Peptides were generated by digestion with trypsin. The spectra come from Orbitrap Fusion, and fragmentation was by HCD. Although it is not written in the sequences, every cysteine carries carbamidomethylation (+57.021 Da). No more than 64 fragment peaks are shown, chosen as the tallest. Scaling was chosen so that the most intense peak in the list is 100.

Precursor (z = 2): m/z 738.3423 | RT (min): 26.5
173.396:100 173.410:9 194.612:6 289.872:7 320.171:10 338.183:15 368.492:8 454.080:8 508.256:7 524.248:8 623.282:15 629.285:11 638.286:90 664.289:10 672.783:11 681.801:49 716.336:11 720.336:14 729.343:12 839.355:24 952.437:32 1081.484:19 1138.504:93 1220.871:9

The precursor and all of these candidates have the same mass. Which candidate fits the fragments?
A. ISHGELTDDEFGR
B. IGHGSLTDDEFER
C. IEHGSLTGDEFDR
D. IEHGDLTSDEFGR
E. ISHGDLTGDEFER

Candidate A: ISHGELTDDEFGR. Matching the b and y ions to the spectrum gives 10 for A, 1 for B, 4 for C, 3 for D and 5 for E.

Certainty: firm
Ion assignments:
320.171 b3-H2O
338.183 b3
508.256 y4
524.248 b5
623.282 y5
629.285 y11-H2O 2+
638.286 y11 2+
681.801 y12 2+
729.343 prec-H2O 2+
839.355 y7
952.437 y8
1081.484 y9
1138.504 y10